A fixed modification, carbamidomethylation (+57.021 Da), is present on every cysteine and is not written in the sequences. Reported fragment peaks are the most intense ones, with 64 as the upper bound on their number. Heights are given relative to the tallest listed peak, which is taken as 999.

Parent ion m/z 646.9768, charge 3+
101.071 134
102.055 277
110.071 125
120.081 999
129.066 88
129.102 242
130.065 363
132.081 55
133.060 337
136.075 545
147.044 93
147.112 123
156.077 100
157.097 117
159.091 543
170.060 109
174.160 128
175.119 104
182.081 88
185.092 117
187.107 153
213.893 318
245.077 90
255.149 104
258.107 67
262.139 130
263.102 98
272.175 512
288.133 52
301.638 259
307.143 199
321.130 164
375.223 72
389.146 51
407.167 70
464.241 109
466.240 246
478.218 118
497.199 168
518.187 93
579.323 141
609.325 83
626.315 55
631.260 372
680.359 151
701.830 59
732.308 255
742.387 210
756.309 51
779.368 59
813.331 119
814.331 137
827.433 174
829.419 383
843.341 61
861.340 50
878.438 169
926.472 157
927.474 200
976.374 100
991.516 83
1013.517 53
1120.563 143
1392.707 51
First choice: (+26.02)-QWHYDGLSPSYLYQR [85%]
Mods: an acetaldehyde adduct on the N-terminus | Explained intensity: 27% | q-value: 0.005 | Observed mass: 1937.909 Da | Order not fixed by the main ion series: Q1-H3, Y4-D5, L7-S8, Y13-Q14
Labelled peaks:
immonium Q	101.07
immonium H	110.07
immonium Y	136.08
immonium W	159.09
y1	175.12
b6(2+)	407.17
y3	466.24
b3	478.22
y4	579.32
y5	742.39
b5	756.31
b6	813.33
y6	829.42
y7	926.47

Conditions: The sample under study is from Xenopus laevis. Conditions of this sample: material: calvaria bone (frontoparietal); time: stage NF60 (metamorphic tadpole). Digest: trypsin. The mass spectrometer used for acquisition was Q Exactive HF-X. The software merged each recognised isotope cluster into one peak at charge 1.